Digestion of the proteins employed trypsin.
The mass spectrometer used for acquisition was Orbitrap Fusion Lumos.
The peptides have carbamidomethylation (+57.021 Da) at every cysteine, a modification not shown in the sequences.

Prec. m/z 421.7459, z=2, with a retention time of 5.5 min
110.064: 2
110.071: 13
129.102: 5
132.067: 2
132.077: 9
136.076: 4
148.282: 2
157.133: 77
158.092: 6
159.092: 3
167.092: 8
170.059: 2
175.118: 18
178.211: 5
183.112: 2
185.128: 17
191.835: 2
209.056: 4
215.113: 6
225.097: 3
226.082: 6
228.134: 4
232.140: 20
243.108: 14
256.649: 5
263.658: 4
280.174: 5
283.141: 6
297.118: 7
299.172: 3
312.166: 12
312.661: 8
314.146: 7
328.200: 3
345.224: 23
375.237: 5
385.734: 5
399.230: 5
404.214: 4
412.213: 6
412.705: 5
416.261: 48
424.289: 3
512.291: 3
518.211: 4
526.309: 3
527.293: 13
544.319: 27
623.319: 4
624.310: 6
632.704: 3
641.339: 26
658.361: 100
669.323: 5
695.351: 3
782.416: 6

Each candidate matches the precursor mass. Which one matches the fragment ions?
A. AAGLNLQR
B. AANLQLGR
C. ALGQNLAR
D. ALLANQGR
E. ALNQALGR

Best fit: E
Counting the matched b and y ions gives 2 for A, 3 for B, 3 for C, 4 for D and 8 for E.

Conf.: 99%
Matched peaks:
157.133  a(2)
158.092  y(1)-NH3
175.118  y(1)
185.128  b(2)
215.113  y(2)-NH3
228.134  int. LN
232.140  y(2)
243.108  int. NQ
299.172  b(3)
314.146  int. NQA
328.200  y(3)-NH3
345.224  y(3)
399.230  y(4)-NH3
416.261  y(4)
527.293  y(5)-NH3
544.319  y(5)
641.339  y(6)-NH3
658.361  y(6)